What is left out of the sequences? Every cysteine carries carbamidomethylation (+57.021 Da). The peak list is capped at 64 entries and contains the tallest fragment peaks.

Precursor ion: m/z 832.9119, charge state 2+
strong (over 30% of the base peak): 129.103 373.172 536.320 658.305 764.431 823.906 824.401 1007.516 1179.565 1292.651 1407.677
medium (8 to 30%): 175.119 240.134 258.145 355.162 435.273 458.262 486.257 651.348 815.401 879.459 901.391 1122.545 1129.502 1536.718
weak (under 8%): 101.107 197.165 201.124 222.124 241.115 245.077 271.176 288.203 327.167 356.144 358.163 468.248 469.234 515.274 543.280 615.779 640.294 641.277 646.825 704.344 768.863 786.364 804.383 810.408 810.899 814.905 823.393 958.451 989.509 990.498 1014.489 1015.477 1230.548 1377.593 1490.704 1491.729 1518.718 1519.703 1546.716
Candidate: KEDLGDQDLDTFLR (very high)
Theoretical neutral mass: 1663.8053 Da
Precursor mass error: +2.4 ppm
Intensity explained: 89%
Neutral mass: 1663.809 Da
Order taken from the database: none
Peak labels: 175.119 = y1 +R, 288.203 = y2 +L, 435.273 = y3 +F, 536.320 = y4 +T, 651.348 = y5 +D, 764.431 = y6 +L, 879.459 = y7 +D, 1007.516 = y8 +Q, 1122.545 = y9 +D, 1179.565 = y10 +G, 1292.651 = y11 +L, 646.825 = y11++, 1407.677 = y12 +D, 704.344 = y12++, 1536.718 = y13 +E, 768.863 = y13++, 258.145 = b2 +KE, 373.172 = b3 +D, 486.257 = b4 +L, 543.280 = b5 +G, 658.305 = b6 +D, 786.364 = b7 +Q, 901.391 = b8 +D, 1129.502 = b10 +LD, 1230.548 = b11 +T, 615.779 = b11++, 1490.704 = b13 +FL, 271.176 = y2-NH3, 989.509 = y8-H2O, 990.498 = y8-NH3, 1518.718 = y13-H2O, 1519.703 = y13-NH3, 240.134 = b2-H2O, 355.162 = b3-H2O, 356.144 = b3-NH3, 468.248 = b4-H2O, 469.234 = b4-NH3, 640.294 = b6-H2O, 641.277 = b6-NH3, 101.107 = a1, 458.262 = a4, 823.906 = precursor-H2O++, 824.401 = precursor-NH3++, 245.077 = internal-ED, 358.163 = internal-EDL

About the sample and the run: Experimental condition: run type: standard. Fragmentation | HCD. The peptides are synthetic standards.